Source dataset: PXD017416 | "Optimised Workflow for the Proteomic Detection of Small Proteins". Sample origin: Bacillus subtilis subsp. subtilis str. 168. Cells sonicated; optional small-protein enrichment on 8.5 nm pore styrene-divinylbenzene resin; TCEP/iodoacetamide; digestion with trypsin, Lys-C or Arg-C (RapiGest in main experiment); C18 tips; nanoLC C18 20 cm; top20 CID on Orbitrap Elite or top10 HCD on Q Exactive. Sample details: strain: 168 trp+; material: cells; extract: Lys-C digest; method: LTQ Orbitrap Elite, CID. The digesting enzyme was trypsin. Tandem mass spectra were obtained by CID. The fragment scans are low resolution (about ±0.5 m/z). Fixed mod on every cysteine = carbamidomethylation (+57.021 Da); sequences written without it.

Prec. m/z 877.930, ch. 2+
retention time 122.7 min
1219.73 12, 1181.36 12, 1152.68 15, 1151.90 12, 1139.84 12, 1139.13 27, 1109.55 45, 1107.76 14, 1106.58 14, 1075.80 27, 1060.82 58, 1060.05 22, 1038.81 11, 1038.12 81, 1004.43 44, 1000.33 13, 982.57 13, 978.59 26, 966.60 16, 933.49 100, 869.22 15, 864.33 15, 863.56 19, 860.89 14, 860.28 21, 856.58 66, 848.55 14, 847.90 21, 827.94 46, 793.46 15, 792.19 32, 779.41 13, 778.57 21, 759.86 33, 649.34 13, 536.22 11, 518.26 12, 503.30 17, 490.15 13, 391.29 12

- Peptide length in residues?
  The peptide has 16 residues.

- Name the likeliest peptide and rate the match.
  [+43.0058]-EISYIQAEGFAGGELK
Confidence in the match: fairly confident, 85%

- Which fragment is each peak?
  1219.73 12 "y12", 1181.36 12 "?", 1152.68 15 "?", 1151.90 12 "?", 1139.84 12 "?", 1139.13 27 "?", 1109.55 45 "?", 1107.76 14 "?", 1106.58 14 "y11", 1075.80 27 "?", 1060.82 58 "?", 1060.05 22 "?", 1038.81 11 "?", 1038.12 81 "?", 1004.43 44 "?", 1000.33 13 "?", 982.57 13 "?", 978.59 26 "y10", 966.60 16 "?", 933.49 100 "?", 869.22 15 "precursor-18^2", 864.33 15 "?", 863.56 19 "?", 860.89 14 "?", 860.28 21 "?", 856.58 66 "?", 848.55 14 "b7", 847.90 21 "?", 827.94 46 "?", 793.46 15 "?", 792.19 32 "y15^2", 779.41 13 "y8 M+1", 778.57 21 "y8", 759.86 33 "?", 649.34 13 "b5", 536.22 11 "b4", 518.26 12 "b4-18", 503.30 17 "y5", 490.15 13 "y10^2", 391.29 12 "?"

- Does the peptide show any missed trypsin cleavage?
  Zero.

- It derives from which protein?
  Glutamine--fructose-6-phosphate aminotransferase [isomerizing] (glmS, P0CI73), residues 484 to 499.

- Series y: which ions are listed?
  y5, y8, y10, y11, y12 and y15.